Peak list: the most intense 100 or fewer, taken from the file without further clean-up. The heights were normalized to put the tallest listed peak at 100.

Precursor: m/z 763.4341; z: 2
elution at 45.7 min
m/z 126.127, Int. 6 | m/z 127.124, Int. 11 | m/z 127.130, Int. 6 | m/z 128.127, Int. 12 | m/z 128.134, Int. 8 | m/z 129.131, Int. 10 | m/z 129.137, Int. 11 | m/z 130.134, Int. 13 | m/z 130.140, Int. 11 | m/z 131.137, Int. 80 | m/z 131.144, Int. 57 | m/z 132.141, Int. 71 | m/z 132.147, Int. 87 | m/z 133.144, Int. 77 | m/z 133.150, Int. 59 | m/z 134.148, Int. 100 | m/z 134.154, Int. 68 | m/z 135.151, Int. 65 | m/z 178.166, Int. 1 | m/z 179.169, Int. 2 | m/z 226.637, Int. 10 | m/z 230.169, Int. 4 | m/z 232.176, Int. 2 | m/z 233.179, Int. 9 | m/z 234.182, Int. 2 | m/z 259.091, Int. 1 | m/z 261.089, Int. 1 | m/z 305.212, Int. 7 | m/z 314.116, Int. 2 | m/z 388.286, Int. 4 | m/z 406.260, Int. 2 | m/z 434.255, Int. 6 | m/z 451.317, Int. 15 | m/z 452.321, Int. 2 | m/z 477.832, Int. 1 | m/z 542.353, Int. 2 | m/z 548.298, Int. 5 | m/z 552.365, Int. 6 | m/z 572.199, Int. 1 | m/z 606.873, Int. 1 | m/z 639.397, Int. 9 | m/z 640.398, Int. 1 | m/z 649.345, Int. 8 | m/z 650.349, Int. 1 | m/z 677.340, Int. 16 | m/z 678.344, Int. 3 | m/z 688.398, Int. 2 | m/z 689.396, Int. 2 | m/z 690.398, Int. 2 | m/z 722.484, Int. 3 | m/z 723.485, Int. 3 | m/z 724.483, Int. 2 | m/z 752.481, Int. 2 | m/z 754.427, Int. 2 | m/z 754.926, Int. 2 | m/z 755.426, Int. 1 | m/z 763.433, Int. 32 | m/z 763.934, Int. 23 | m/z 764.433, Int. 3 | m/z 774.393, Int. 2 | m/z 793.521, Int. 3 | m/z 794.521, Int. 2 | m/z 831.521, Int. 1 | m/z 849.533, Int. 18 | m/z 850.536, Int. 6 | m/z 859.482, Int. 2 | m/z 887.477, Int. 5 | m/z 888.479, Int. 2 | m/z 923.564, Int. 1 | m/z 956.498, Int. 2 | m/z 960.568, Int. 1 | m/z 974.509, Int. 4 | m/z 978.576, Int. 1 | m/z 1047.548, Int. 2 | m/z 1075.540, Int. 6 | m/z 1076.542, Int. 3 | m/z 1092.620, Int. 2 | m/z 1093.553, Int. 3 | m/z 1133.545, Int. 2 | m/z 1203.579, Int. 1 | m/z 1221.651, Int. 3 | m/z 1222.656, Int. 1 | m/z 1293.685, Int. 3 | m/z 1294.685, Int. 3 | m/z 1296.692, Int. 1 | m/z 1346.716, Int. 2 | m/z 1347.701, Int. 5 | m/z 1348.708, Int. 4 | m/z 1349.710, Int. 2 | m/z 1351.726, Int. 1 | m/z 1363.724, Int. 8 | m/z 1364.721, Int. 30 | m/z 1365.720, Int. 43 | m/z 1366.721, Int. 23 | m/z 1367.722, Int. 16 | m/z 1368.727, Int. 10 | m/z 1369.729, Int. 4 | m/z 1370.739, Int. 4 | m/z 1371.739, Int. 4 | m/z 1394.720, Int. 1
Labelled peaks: 126.127 is reporter, 127.124 is reporter, 127.130 is reporter, 128.127 is reporter, 128.134 is reporter, 129.131 is reporter, 129.137 is reporter, 130.134 is reporter, 130.140 is reporter, 131.137 is reporter, 131.144 is reporter, 132.141 is reporter, 132.147 is reporter, 133.144 is reporter, 133.150 is reporter, 134.148 is reporter, 134.154 is reporter, 135.151 is reporter, 305.212 is tag ion, 406.260 is a1+, 434.255 is b1+, 451.317 is y1+, 452.321 is y1+ 13C, 548.298 is b2+, 552.365 is y2+, 639.397 is y3+, 640.398 is y3+ 13C, 649.345 is a3+, 650.349 is a3+ 13C, 677.340 is b3+, 678.344 is b3+ 13C, 752.481 is y4+, 754.427 is parent-H2O++, 754.926 is parent-NH3++, 755.426 is parent-NH3++ 13C, 763.433 is parent++, 763.934 is parent++ 13C, 764.433 is parent++ 13C2, 774.393 is b4+, 831.521 is y5-H2O+, 849.533 is y5+, 850.536 is y5+ 13C, 859.482 is a5+, 887.477 is b5+, 888.479 is b5+ 13C, 956.498 is b6-H2O+, 960.568 is y6-H2O+, 974.509 is b6+, 978.576 is y6+, 1092.620 is y7+
Ranking:
1) (tmtpro)-ENEPLSTK(tmtpro) - 99%
Mods: a TMTpro tag on the N-terminus and a TMTpro tag on K8; Molecular formula: C54[13C]14H114N12[15N]4O22; Error: -7.1 ppm; Backbone bonds with an ion: 7 of 7; Protein's organism: Mus musculus; Observed mass: 1524.854 Da

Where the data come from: This sample is of Mus musculus origin. The study examines age-related changes in protein solubility (the insoluble proteome) in mouse tibialis anterior muscle. Soluble and insoluble tissue fractions from mice of different ages were labelled with 18-plex TMT, pooled, and fractionated before LC-MS/MS. Sample details: material: tibialis anterior muscle; fraction: 54. Enzymatic digestion was performed using trypsin. Fragmentation: HCD; instrument: Orbitrap Exploris 480.